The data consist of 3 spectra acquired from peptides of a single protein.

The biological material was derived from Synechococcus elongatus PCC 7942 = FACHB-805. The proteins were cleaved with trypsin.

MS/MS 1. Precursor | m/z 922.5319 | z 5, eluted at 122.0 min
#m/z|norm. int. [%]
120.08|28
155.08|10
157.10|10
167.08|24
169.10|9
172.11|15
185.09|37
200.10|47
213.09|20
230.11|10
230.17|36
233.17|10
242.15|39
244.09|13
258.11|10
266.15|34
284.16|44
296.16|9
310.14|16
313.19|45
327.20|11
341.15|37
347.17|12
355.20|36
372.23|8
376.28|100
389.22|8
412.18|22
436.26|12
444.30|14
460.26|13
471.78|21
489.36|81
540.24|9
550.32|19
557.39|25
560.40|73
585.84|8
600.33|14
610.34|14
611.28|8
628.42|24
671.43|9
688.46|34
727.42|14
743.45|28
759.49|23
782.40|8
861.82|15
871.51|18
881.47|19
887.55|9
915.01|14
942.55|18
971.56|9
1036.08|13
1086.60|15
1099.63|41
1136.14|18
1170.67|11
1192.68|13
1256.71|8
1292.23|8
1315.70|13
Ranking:
1. [TMT6plex]-TLLADQAQESGQK[TMT6plex]LETVIQAFIQALPSVAPDQAQALK[TMT6plex] 0.90
Ion assignments:
* 120.08 = imm. F
* 157.10 = internal PS-CO
* 167.08 = internal PS-H2O
* 169.10 = internal AP
* 172.11 = internal QA-CO
* 185.09 = internal PS
* 200.10 = internal QA
* 213.09 = internal PD
* 230.11 = internal QE-CO
* 230.17 = tag ion
* 242.15 = internal IQ
* 244.09 = internal DQ
* 258.11 = internal QE
* 266.15 = internal PSV-H2O
* 284.16 = internal PSV
* 313.19 = internal IQA
* 341.15 = internal PDQ
* 347.17 = internal QAF
* 355.20 = internal PSVA
* 376.28 = y1
* 389.22 = internal FIQ
* 412.18 = internal APDQ
* 444.30 = b2
* 460.26 = internal IQAF
* 489.36 = y2
* 540.24 = internal PDQAQ
* 550.32 = y8^2
* 557.39 = b3
* 560.40 = y3
* 585.84 = y9^2
* 611.28 = internal PDQAQA
* 628.42 = b4
* 671.43 = y4-NH3
* 688.46 = y4
* 727.42 = y12^2
* 743.45 = b5
* 759.49 = y5
* 871.51 = b6
* 887.55 = y6
* 915.01 = b13^2
* 942.55 = b7
* 971.56 = b14^2
* 1036.08 = b15^2
* 1086.60 = b16^2
* 1099.63 = y8
* 1136.14 = b17^2
* 1170.67 = y9
* 1192.68 = b18^2
* 1256.71 = b19^2
* 1292.23 = b20^2

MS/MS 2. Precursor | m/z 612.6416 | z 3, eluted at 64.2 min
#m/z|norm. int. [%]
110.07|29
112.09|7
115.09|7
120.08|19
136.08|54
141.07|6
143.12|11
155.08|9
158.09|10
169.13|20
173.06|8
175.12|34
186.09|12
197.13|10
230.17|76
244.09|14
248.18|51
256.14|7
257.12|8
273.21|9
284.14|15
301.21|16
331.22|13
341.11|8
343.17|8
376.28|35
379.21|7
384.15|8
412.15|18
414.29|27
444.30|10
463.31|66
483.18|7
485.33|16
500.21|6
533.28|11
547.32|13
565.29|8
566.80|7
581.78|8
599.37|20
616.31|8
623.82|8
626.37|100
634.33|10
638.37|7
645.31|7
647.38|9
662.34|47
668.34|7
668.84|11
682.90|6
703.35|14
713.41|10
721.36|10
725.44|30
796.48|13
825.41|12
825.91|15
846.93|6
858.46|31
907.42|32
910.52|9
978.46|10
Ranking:
1. [TMT6plex]-ESSTSADAPVPWFGR 0.99
Ion assignments:
* 112.09 = imm. R-NH3
* 120.08 = imm. F
* 158.09 = y1-NH3
* 175.12 = y1
* 230.17 = tag ion
* 331.22 = a1
* 379.21 = y3
* 533.28 = b3
* 565.29 = y4
* 616.31 = b4-H2O
* 634.33 = b4
* 645.31 = y5-NH3
* 662.34 = y5
* 703.35 = b5-H2O
* 721.36 = b5
* 858.46 = y7
* 907.42 = b7
* 978.46 = b8

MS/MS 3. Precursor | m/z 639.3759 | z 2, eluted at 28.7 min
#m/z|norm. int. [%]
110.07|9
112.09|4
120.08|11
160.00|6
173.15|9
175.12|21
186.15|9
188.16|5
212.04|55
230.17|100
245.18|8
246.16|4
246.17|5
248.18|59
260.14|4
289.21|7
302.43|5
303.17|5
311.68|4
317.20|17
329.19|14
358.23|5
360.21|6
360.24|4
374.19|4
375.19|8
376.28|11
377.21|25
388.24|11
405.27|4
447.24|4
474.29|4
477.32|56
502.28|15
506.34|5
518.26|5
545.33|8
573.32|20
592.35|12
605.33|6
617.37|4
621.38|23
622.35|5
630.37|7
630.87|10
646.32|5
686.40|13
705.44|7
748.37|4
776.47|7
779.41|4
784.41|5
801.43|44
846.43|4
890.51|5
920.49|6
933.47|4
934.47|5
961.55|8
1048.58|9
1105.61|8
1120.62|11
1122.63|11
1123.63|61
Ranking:
1. [TMT6plex]-SANALDTK[TMT6plex] 0.99
Ion assignments:
* 230.17 = tag ion
* 289.21 = a1
* 317.20 = b1
* 360.24 = a2
* 376.28 = y1
* 388.24 = b2
* 474.29 = a3
* 477.32 = y2
* 502.28 = b3
* 545.33 = a4
* 573.32 = b4
* 592.35 = y3
* 630.37 = p-H2O^2
* 630.87 = p-NH3^2
* 686.40 = b5
* 705.44 = y4
* 776.47 = y5
* 784.41 = b6-NH3
* 801.43 = b6
* 890.51 = y6
* 961.55 = y7
Likely interfering peptide: [TMT6plex]-QC[Carbamidomethyl]QTVSFIVHRPGR, charge 3, m/z 638.68; its peaks: y1 175.12, y3 329.19, b2 518.26, y5 622.35, b3 646.32, b5 846.43, b6 933.47

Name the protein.
Uncharacterized protein (Synpcc7942_0013, Q31SC4).

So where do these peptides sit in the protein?
SANALDTK (2-9), ESSTSADAPVPWFGR (136-150), TLLADQAQESGQKLETVIQAFIQALPSVAPDQAQALK (154-190).

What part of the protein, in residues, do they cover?
26% (60 of 235 residues).